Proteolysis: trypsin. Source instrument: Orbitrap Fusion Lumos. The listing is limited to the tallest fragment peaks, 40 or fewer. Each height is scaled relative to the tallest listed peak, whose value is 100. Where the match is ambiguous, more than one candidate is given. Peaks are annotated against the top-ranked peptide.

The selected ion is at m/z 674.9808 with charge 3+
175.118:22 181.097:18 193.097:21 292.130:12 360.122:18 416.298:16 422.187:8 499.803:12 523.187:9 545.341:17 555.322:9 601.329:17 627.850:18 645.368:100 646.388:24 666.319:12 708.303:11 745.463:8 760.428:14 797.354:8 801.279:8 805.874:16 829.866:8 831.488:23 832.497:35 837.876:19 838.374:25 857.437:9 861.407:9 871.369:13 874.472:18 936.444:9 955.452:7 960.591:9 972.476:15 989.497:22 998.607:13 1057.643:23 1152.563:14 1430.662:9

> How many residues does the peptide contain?
Peptide length = 16 residues.

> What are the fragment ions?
{"416.298": "y3 +LRK", "545.341": "y4 +E", "646.388": "y5 +T", "760.428": "y6 +N", "874.472": "y7 +N", "989.497": "y8 +D", "1152.563": "y9 +Y", "1430.662": "y11 +DY", "837.876": "y13(2+) +PM(+15.99)", "708.303": "b6", "871.369": "b7 +Y", "972.476": "y8-NH3", "805.874": "y13-CH4SO(2+)", "193.097": "a2", "360.122": "internal PM(+15.99)D", "523.187": "internal PM(+15.99)DY", "801.279": "internal PM(+15.99)DYYD", "838.374": "y13(2+) isotope"}

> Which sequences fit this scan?
#1 GYKPM(+15.99)DYYDNNTELRK	high